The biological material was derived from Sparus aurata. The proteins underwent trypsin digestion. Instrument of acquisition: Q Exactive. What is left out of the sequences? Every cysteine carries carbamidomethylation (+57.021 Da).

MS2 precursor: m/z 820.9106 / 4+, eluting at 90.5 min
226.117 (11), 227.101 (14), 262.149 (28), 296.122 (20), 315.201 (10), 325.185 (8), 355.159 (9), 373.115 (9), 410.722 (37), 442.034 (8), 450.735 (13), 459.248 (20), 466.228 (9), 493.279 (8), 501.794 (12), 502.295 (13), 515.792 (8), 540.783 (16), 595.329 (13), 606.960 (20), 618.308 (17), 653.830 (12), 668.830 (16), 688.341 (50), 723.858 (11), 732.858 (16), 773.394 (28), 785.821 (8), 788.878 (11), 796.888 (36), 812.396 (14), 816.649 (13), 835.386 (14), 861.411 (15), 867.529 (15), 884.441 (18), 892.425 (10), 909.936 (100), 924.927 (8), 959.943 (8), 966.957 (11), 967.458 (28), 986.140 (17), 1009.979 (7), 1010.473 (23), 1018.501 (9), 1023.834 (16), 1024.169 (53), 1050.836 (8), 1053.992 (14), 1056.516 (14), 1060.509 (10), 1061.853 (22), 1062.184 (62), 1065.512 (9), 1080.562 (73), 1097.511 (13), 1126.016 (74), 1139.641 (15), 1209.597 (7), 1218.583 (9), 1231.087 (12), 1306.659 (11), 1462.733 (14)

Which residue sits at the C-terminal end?
Arginine, written R.

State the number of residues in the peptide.
Number of residues: 29.

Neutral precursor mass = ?
With 1.00728 as the proton mass, (m/z − 1.00728) × 4 = 3279.613 Da.

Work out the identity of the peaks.
226.117: internal PQ, 227.101: internal PE, 262.149: y(2), 325.185: b(3), 355.159: internal PEQ, 410.722: b(7)^2, 450.735: b(8)-NH3^2, 459.248: b(8)^2, 515.792: b(9)^2, 595.329: b(5), 606.960: y(15)^3, 618.308: y(10)^2, 668.830: y(11)^2, 723.858: y(12)-H2O^2, 732.858: y(12)^2, 796.888: y(13)^2, 816.649: p-NH3^4, 835.386: y(7), 861.411: y(14)^2, 909.936: y(15)^2, 966.957: y(16)^2, 986.140: y(26)^3, 1010.473: y(17)^2, 1023.834: y(27)^3, 1024.169: y(27)^3 iso1, 1053.992: y(18)^2, 1061.853: y(28)^3, 1062.184: y(28)^3 iso1, 1097.511: y(19)^2, 1126.016: y(20)^2, 1218.583: y(10)-NH3, 1231.087: y(22)^2, 1462.733: b(14)

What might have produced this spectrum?
* PNLNRPQPIGSSSNPEQQTPFRPPYSESR (99%)

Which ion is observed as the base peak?
m/z 909.936: y(15)^2, the last 15 residues (PEQQTPFRPPYSESR), charge 2+.

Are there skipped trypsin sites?
Missed cleavages: none.

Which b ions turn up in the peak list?
b3, b5, b7, b8, b9 and b14.